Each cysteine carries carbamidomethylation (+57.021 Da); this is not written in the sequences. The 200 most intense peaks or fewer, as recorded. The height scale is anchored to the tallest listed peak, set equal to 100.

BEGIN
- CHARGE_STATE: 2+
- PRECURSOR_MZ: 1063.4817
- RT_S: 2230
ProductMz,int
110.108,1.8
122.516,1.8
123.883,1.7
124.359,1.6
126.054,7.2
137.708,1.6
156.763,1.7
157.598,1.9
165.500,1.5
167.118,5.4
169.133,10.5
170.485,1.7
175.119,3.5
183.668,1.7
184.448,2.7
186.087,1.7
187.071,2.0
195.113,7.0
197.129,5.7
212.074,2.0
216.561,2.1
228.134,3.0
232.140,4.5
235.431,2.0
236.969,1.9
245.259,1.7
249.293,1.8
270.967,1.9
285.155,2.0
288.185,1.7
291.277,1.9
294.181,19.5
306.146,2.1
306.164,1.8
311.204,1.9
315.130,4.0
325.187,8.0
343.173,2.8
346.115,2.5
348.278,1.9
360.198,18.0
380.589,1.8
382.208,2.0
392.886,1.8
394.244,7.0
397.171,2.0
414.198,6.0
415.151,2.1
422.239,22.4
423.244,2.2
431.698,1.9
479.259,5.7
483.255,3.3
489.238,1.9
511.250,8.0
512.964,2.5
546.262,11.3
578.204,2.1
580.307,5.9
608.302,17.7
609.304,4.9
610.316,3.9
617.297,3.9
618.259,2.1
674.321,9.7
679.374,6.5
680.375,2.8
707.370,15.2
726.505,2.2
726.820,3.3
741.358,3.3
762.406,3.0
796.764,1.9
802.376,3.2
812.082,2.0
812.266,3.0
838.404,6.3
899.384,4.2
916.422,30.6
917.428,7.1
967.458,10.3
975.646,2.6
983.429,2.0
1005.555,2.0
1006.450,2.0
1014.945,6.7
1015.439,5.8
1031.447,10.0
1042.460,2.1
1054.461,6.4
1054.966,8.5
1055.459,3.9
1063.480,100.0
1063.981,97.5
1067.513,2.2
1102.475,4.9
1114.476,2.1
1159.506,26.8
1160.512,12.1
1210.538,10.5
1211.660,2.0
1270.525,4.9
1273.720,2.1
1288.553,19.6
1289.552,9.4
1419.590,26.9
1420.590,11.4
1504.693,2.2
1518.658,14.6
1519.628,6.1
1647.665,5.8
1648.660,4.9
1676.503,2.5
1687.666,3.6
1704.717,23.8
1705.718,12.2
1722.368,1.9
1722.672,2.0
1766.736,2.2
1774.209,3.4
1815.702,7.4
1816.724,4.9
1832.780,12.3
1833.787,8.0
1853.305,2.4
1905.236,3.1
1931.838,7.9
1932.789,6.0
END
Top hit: PPVQGEVMEGADNQGAGEQGR
Est. probability: 99%
Other possibilities: none
Modified residues: none
Molecular formula: C85H136N28O34S
Calculated monoisotopic mass: 2124.9494 Da
Mass error: -0.3 ppm
Matched intensity: 79%
Species: Homo sapiens
Precursor neutral mass: 2124.949 Da
Annotation:
1063.480: parent(2+)
1063.981: parent(2+) M+1
916.422: y9
1419.590: y14
1159.506: y12
1704.717: y17
422.239: b4
1288.553: y13
294.181: b3
360.198: y3
608.302: b6
707.370: b7
1518.658: y15
1832.780: y18
1705.718: y17 M+1
1160.512: y12 M+1
1420.590: y14 M+1
546.262: y5
1210.538: b12
169.133: int. PV-CO
967.458: b9
1031.447: y10
674.321: y7
1289.552: y13 M+1
325.187: int. PVQ
1833.787: y18 M+1
511.250: int. PVQGE
1931.838: y19
917.428: y9 M+1
195.113: b2
394.244: a4
1014.945: y20(2+)
679.374: a7
838.404: b8
414.198: int. VQGE
580.307: a6
1015.439: y20(2+) M+1
479.259: b5
197.129: int. PV
167.118: a2
609.304: b6 M+1
1270.525: y13-H2O
1102.475: y11
232.140: y2
315.130: int. QGE
617.297: y6
610.316: int. PVQGEV
175.119: y1
802.376: y8
228.134: int. VQ
680.375: a7 M+1
343.173: y3-NH3
423.244: b4 M+1
285.155: int. VQG
187.071: int. GE
382.208: int. PVQG
489.238: y4
186.087: int. QG

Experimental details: The sample derives from Homo sapiens. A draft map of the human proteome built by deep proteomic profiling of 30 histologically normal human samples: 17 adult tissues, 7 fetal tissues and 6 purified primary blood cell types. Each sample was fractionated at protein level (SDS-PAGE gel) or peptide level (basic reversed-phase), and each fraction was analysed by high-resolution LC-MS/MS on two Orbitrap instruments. Recorded for this sample: clinical group: histologically normal; time: adult; material: B cells; extract: basic reversed-phase peptide fractionation; method: basic reversed-phase fractionation, LTQ Orbitrap Elite; fraction: 14. Ion dissociation was performed by HCD.